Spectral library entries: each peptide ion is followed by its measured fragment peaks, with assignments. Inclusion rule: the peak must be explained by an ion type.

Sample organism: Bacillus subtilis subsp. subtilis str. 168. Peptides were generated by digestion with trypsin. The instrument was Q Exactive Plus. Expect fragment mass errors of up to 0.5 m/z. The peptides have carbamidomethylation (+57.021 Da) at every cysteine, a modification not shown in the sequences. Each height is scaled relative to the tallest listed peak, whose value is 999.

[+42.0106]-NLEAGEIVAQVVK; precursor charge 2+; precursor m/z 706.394
228.06 40 y2-H2O
242.26 63 a2
246.08 55 y2
252.08 173 b2-H2O
270.21 130 b2
345.38 47 y3
371.27 31 a3
399.22 347 b3
452.23 38 b4-H2O
456.33 28 y4-NH3
470.30 352 b4
473.30 237 y4
544.46 346 y5
643.40 277 y6
656.28 210 b6
756.38 234 y7
769.24 430 b7
850.36 63 b8-H2O
868.30 651 b8
885.57 73 y8
939.29 420 b9
942.54 857 y9
1013.58 999 y10
1014.43 42 y10 isotope
1067.46 108 b10
1142.64 248 y11
1149.43 62 b11-NH3
1166.40 260 b11
1247.78 85 b12-H2O
1265.68 701 b12
1266.58 32 b12 isotope
Confidence: 90%